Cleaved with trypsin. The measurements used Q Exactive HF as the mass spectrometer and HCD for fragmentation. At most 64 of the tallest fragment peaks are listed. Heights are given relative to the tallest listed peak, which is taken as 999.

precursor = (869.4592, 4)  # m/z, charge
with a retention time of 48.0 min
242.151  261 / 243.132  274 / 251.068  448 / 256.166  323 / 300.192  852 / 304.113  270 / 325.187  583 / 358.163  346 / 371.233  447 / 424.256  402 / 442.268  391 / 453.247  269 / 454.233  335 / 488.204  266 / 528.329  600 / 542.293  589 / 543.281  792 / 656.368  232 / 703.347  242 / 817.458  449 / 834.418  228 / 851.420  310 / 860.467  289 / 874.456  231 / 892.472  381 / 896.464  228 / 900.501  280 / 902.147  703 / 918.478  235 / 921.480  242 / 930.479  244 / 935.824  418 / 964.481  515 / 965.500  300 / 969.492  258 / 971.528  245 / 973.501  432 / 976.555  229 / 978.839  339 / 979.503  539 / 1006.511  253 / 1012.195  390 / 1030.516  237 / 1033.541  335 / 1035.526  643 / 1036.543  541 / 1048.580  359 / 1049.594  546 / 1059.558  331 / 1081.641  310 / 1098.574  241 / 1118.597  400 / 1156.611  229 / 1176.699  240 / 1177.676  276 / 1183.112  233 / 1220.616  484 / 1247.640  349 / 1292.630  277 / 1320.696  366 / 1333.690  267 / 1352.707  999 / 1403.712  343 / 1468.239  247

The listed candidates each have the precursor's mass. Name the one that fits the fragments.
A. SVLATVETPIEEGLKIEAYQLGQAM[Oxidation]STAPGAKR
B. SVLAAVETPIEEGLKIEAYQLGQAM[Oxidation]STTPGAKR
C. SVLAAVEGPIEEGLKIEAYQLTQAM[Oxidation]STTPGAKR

SVLAAVETPIEEGLKIEAYQLGQAM[Oxidation]STTPGAKR, listed as B. Per candidate, the matched b and y ions number 4 for A, 19 for B and 10 for C.

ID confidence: 99%
Peak identities: y5 528.329 | y8 +STT 817.458 | y9 +M[Oxidation] 964.481 | y10 +A 1035.526 | y12 +GQ 1220.616 | y13 +L 1333.690 | y18²⁺ 969.492 | y19²⁺ +K 1033.541 | y21²⁺ +GL 1118.597 | y22²⁺ +E 1183.112 | y23²⁺ +E 1247.640 | y25²⁺ +PI 1352.707 | y25³⁺ 902.147 | y26³⁺ +T 935.824 | y27³⁺ +E 978.839 | b3 +SVL 300.192 | b4 +A 371.233 | b5 +A 442.268 | b22²⁺ 1156.611 | y10-CH4SO 971.528 | b5-H2O 424.256 | b25-H2O²⁺ 1320.696 | int(QL) 242.151 | int(LAA) 256.166